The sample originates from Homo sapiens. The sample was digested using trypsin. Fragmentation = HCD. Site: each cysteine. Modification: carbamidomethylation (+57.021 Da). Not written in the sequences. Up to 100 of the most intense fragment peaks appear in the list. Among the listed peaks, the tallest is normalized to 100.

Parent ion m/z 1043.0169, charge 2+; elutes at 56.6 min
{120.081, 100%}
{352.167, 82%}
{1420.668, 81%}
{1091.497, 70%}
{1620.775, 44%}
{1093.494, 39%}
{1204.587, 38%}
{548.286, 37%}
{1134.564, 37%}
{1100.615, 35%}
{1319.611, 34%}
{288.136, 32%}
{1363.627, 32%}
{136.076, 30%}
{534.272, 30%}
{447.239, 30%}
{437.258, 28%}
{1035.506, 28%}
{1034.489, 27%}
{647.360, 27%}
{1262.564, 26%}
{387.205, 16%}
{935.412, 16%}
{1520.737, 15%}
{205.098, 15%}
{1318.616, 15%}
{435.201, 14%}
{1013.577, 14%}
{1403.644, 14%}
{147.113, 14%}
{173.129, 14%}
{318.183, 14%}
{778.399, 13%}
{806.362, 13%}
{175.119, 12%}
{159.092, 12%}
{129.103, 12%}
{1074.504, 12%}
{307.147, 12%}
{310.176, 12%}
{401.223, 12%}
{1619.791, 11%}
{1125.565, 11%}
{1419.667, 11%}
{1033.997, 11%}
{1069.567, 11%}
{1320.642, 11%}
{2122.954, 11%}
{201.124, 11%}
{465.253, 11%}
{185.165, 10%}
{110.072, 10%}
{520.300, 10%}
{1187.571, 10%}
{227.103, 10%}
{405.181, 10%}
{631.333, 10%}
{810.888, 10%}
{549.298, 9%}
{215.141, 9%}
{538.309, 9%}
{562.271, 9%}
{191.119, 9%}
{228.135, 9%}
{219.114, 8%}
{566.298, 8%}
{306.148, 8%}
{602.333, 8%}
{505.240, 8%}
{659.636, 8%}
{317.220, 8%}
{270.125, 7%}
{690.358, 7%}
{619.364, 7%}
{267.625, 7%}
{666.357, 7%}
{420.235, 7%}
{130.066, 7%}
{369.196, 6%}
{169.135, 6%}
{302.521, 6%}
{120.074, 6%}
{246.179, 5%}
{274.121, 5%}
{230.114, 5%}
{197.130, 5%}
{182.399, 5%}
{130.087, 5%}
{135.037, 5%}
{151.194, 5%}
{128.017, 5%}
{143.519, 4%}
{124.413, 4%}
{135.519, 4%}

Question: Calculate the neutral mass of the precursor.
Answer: (m/z − 1.00728) × 2 = 2084.019 Da.

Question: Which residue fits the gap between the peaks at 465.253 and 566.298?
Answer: Measured gap 101.045 versus residue mass 101.048: a match to threonine (T).

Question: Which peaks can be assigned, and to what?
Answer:
110.072: immonium H
120.081: immonium F
129.103: y1-H2O
130.087: y1-NH3
136.076: immonium Y
147.113: y1
173.129: TV-CO internal
197.130: LT-H2O internal
201.124: TV internal
205.098: b2
215.141: LT internal
310.176: y2
318.183: GFL internal
352.167: b3
437.258: a4
447.239: y3
465.253: b4
538.309: a5
548.286: b5-H2O
566.298: b5
647.360: b6-H2O
806.362: y6
810.888: y14²⁺
935.412: y7
1033.997: precursor-H2O²⁺
1034.489: y8
1091.497: y9
1187.571: y10-NH3
1204.587: y10
1319.611: y11
1403.644: y12-NH3
1420.668: y12
1620.775: y14

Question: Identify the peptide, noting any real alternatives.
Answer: FGFLTVTN[Deamidated]LGVENMNHYK
ID confidence: almost certain, 99%

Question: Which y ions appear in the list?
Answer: y1, y2, y3, y6, y7, y8, y9, y10, y11, y12 and y14.

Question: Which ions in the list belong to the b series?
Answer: b2, b3, b4 and b5.

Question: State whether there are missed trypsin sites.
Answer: Count: 0.

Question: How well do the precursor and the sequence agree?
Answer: Taking 1043.0091 as the calculated m/z, the error equals +7.4 ppm.